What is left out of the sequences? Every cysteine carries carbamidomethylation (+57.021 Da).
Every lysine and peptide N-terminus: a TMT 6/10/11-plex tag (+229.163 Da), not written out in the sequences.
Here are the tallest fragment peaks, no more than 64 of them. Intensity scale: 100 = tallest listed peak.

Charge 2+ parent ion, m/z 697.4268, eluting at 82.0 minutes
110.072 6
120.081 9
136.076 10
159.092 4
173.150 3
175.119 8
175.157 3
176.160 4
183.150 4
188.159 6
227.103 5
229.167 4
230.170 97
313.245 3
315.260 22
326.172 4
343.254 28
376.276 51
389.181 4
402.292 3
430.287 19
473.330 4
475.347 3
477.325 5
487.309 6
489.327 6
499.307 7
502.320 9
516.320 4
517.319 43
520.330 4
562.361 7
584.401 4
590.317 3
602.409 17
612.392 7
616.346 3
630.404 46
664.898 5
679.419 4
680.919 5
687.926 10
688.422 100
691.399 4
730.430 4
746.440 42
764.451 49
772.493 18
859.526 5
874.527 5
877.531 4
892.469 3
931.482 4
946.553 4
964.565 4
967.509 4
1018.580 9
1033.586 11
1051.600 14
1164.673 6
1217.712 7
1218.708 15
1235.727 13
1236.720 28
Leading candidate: no peptide assigned

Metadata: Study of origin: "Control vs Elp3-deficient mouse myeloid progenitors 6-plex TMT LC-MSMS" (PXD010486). The specimen is from Mus musculus. Experimental condition: material: bone marrow myeloid progenitor cells (Lineage- Sca1- Kit+); genotypes mixed: control (Elp3 floxed) and Elp3-deficient (Elp3 floxed vav-iCre), 3 each. The proteins were cleaved with trypsin. Instrument: Q Exactive.